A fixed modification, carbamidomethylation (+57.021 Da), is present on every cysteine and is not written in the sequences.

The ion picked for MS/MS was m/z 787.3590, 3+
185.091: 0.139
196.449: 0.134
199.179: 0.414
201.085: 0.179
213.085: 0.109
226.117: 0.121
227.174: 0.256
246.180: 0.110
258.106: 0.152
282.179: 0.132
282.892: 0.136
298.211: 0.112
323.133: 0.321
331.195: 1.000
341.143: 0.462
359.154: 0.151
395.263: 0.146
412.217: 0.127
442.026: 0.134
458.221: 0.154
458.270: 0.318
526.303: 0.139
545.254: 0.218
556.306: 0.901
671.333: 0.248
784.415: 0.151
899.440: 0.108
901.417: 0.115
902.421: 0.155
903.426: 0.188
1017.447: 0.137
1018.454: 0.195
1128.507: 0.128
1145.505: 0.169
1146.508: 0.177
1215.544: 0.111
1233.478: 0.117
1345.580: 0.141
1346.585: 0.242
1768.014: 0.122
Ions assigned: 331.195: y3+ +PSK | 556.306: y5+ +PQ | 671.333: y6+ +D | 784.415: y7+ +L | 899.440: y8+ +D | 1128.507: y10+ +ND | 1215.544: y11+ +S | 359.154: b3+ +ETQ | 458.221: b4+ +V | 1145.505: b12+ | 1346.585: b14+ +SN | 213.085: b2-H2O+ | 341.143: b3-H2O+ | 185.091: PS internal | 226.117: PQ internal | 1146.508: b12+ 13C
Peptide call: ETQVNPSSGGSTSNDDLDPQPSK, probable
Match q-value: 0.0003; Residues whose order the peaks leave open: E1-Q3, N5-T12, P19-Q20, P21-K23

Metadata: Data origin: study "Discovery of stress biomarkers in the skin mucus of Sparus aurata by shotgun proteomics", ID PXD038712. The material is from Sparus aurata. The sample: material: skin mucus; treatment: hypoxia. Protein digestion was performed with trypsin. The instrument in this experiment was Q Exactive.